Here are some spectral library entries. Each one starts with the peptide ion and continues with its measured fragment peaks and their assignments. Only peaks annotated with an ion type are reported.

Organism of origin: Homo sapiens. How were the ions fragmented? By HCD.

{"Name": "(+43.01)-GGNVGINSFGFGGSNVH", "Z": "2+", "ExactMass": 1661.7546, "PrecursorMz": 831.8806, "mz": [244.105, 255.145, 272.098, 328.160, 343.171, 354.139, 369.188, 371.166, 411.160, 428.188, 456.220, 513.237, 541.273, 570.260, 638.292, 717.328, 742.339, 774.351, 921.419, 1008.451, 1104.476, 1105.467, 1122.494, 1235.578, 1274.585, 1275.573, 1292.599, 1391.660], "intensity": [58, 92, 999, 73, 363, 50, 88, 786, 197, 879, 110, 116, 135, 462, 56, 175, 74, 627, 305, 297, 74, 211, 702, 131, 66, 180, 685, 62], "annotation": ["a3", "y2", "b3", "internal GNVG", "a4", "b4-NH3", "y3", "b4", "b5-NH3", "b5", "y4", "y5", "b6", "y6", "b7-NH3", "y7", "b8", "y8", "y9", "y10", "y11-H2O", "y11-NH3", "y11", "y12", "y13-H2O", "y13-NH3", "y13", "y14"]}
P(correct): 0.99

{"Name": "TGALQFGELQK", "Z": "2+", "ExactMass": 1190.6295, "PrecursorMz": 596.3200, "mz": [120.081, 129.066, 129.102, 130.086, 131.082, 147.113, 157.133, 159.076, 185.128, 187.071, 212.103, 230.113, 242.150, 257.161, 258.145, 275.171, 276.134, 300.155, 313.188, 315.203, 325.188, 334.139, 343.198, 388.255, 416.221, 447.223, 453.246, 462.198, 517.296, 574.319, 704.360, 721.388, 831.429, 832.420, 849.447, 962.535, 1033.570], "intensity": [83, 36, 135, 93, 127, 146, 116, 809, 55, 90, 49, 999, 253, 94, 118, 138, 21, 69, 35, 106, 39, 60, 91, 182, 44, 37, 17, 21, 36, 264, 20, 467, 95, 308, 210, 152, 52], "annotation": ["immonium F", "internal GA", "y1-H2O", "y1-NH3", "a2", "y1", "internal AL-CO", "b2", "internal AL", "internal GE", "b3-H2O", "b3", "internal LQ", "y2-H2O", "y2-NH3", "y2", "internal QF", "internal GEL", "internal ALQ", "a4", "b4-H2O", "internal FGE", "b4", "y3", "y7-H2O^2", "internal FGEL", "b5-H2O", "internal QFGE", "y4", "y5", "y6-NH3", "y6", "y7-H2O", "y7-NH3", "y7", "y8", "y9"]}
P(correct): 0.99

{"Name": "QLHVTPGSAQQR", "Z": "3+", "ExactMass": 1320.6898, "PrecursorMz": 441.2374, "mz": [110.072, 155.082, 159.077, 175.120, 201.124, 237.134, 281.161, 281.655, 286.152, 303.178, 338.184, 361.200, 362.181, 363.189, 372.194, 379.209, 401.715, 414.210, 431.237, 460.267, 461.254, 478.278, 502.275, 561.312, 562.301, 571.301, 589.306, 628.317, 646.329, 725.371, 733.401, 743.379, 802.422], "intensity": [299, 155, 63, 379, 63, 91, 246, 155, 184, 388, 62, 416, 325, 463, 878, 373, 152, 333, 888, 208, 274, 204, 713, 226, 351, 74, 715, 210, 999, 300, 82, 719, 71], "annotation": ["immonium H", "internal PG", "internal SA", "y1", "internal VT", "internal HV", "b5-H2O^2", "b5-NH3^2", "y2-NH3", "y2", "internal HVT", "b3-H2O", "b3-NH3", "y7-H2O^2", "y7^2", "b3", "b8-H2O^2", "y3-NH3", "y3", "b4-H2O", "b4-NH3", "b4", "y4", "b5-H2O", "b5-NH3", "y5-H2O", "y5", "y6-H2O", "y6", "y7-H2O", "b7", "y7", "b8-H2O"]}
P(correct): 0.99

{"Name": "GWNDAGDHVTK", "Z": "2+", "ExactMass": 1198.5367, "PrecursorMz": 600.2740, "mz": [147.113, 159.092, 216.113, 244.107, 248.161, 347.231, 358.153, 473.178, 484.292, 656.342, 727.384, 842.400, 956.439], "intensity": [123, 83, 769, 999, 216, 135, 125, 128, 250, 581, 483, 292, 663], "annotation": ["y1", "immonium W", "a2", "b2", "y2", "y3", "b3", "b4", "y4", "y6", "y7", "y8", "y9"]}
P(correct): 0.99